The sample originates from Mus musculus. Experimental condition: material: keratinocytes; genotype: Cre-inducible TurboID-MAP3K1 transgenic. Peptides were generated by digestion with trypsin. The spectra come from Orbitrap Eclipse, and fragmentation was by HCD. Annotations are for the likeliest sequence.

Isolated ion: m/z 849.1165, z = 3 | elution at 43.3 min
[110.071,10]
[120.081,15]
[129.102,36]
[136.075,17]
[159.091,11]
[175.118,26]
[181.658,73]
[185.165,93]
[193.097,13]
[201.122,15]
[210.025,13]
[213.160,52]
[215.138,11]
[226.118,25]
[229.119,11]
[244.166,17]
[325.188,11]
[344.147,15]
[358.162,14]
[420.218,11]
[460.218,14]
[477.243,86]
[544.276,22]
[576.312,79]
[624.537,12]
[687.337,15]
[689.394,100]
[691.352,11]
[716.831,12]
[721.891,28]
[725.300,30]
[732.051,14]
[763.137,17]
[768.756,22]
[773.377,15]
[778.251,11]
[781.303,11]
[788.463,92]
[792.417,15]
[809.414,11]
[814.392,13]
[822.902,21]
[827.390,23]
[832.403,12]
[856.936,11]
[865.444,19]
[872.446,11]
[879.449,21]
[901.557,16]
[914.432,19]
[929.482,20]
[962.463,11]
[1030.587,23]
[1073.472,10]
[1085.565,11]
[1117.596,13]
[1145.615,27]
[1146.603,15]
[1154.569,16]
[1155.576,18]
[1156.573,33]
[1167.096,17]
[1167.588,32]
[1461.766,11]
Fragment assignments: {"y_1": 175.12, "a_2": 185.17, "internal DI-CO": 201.12, "b_2": 213.16, "internal DI": 229.12, "internal DID": 344.15, "internal LED": 358.16, "y_4": 420.22, "y_5-NH3": 460.22, "y_5": 477.24, "y_6": 576.31, "y_7": 689.39, "y_8": 788.46, "b_14-NH3++": 814.39, "b_14++": 822.90, "b_15++": 879.45, "y_9": 901.56, "y_10": 1030.59, "y_11": 1145.62, "b_10-NH3": 1155.58, "y_21++": 1167.10, "y_21++ isotope": 1167.59}
Peptide call: VLEDSD[Carbamidomethyl]LKKSDIDEIVLVGGSTR
Assignment confidence: 0.10
Other possibilities: VLED[Carbamidomethyl]SDLKKSDIDEIVLVGGSTR, 0.10; VLE[Carbamidomethyl]DSDLKKSDIDEIVLVGGSTR, 0.10; VLEDSDLKKSD[Carbamidomethyl]IDEIVLVGGSTR, 0.05
Positional isomers that this scan does not fully resolve.
Neutral mass: 2544.328 Da